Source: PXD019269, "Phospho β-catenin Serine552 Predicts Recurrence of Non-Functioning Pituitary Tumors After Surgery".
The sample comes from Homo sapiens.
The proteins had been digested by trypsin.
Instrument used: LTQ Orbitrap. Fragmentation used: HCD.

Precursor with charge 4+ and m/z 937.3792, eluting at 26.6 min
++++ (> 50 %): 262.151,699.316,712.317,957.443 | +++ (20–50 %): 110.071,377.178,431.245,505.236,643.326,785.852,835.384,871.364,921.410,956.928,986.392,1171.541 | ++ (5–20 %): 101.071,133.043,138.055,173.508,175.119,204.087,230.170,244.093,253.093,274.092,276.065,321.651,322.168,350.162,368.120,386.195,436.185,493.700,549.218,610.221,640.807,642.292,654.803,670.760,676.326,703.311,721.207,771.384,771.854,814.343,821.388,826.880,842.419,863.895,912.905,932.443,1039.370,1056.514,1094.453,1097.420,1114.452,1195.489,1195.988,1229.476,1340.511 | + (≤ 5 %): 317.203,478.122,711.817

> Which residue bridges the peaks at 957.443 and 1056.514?
They sit 99.071 apart, and that matches valine (V) (residue mass 99.068).

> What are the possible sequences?
(tmt)-SNPDQADVDHDFVGDAC(cam)DSDQDQDGDGHQDSR
Match confidence: 99%

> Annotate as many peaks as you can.
175.119 is y1 | 262.151 is y2 | 377.178 is y3 | 505.236 is y4 | 642.292 is y5 | 321.651 is y5++ | 699.316 is y6 | 350.162 is y6++ | 814.343 is y7 | 871.364 is y8 | 436.185 is y8++ | 986.392 is y9 | 493.700 is y9++ | 1114.452 is y10 | 1229.476 is y11 | 1039.370 is y19++ | 317.203 is b1 | 431.245 is b2 | 643.326 is b4 | 771.384 is b5 | 842.419 is b6 | 957.443 is b7 | 1056.514 is b8 | 1171.541 is b9 | 654.803 is b10++ | 712.317 is b11++ | 785.852 is b12++ | 835.384 is b13++ | 863.895 is b14++ | 921.410 is b15++ | 956.928 is b16++ | 1094.453 is b18++ | 1195.489 is b20++ | 1097.420 is y10-NH3 | 549.218 is y10-NH3++ | 1340.511 is y12-NH3 | 670.760 is y12-NH3++ | 703.311 is b11-H2O++ | 912.905 is b15-NH3++ | 244.093 is internal DQ | 253.093 is internal DH | 276.065 is internal C(cam)D | 368.120 is internal DHD | 478.122 is internal C(cam)DSD | 101.071 is imm Q | 110.071 is imm H | 133.043 is imm C(cam) | 230.170 is cleaved tag | 1195.988 is b20++ iso1

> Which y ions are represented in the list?
y1, y2, y3, y4, y5, y6, y7, y8, y9, y10, y11 and y19.

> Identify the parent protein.
Cartilage oligomeric matrix protein (COMP, P49747), residues 414 to 445.

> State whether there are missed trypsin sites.
The peptide contains none.

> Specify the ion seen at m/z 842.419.
The ion at m/z 842.419 is b6, corresponding to the first 6 residues (SNPDQA), charge 1+.